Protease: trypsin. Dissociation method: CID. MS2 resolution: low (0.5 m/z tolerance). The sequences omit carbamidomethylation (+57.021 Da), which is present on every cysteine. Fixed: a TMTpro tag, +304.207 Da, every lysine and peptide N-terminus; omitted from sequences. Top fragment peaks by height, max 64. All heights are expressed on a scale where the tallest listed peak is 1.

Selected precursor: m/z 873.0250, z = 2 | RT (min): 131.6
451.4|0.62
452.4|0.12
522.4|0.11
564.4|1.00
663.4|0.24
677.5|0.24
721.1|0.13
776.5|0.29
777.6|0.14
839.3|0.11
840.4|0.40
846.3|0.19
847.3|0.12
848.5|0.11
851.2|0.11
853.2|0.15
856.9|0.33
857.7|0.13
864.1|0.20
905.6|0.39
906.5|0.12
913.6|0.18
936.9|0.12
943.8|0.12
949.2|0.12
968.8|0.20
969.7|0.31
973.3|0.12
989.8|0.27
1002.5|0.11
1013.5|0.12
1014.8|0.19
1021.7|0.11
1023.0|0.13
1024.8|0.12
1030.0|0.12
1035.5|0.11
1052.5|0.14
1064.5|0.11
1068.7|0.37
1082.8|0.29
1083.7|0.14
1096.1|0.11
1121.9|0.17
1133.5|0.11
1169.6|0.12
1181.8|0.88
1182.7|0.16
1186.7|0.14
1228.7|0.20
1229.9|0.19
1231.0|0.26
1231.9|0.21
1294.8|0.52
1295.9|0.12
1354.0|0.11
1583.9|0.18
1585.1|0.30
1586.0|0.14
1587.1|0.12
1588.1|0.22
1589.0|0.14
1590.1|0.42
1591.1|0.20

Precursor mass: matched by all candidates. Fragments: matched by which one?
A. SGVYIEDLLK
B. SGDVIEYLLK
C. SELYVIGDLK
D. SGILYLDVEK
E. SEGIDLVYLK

(B)

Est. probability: 0.99
Ion assignments:
- b3 or y2, 564.4
- y7, 1181.8
- y1, 451.4
- b9, 1294.8
- y4, 840.4
- b6, 905.6
- b7, 1068.7
- y5, 969.7
- y6, 1082.8
- b5, 776.5
- b4, 663.4
- y3, 677.5
- precursor-H2O++, 864.1
- y7 M+1, 1182.7
- y6 M+1, 1083.7
- b5 M+1, 777.6
- y1 M+1, 452.4
- b9 M+1, 1295.9
- b6 M+1, 906.5
- y9, 1354.0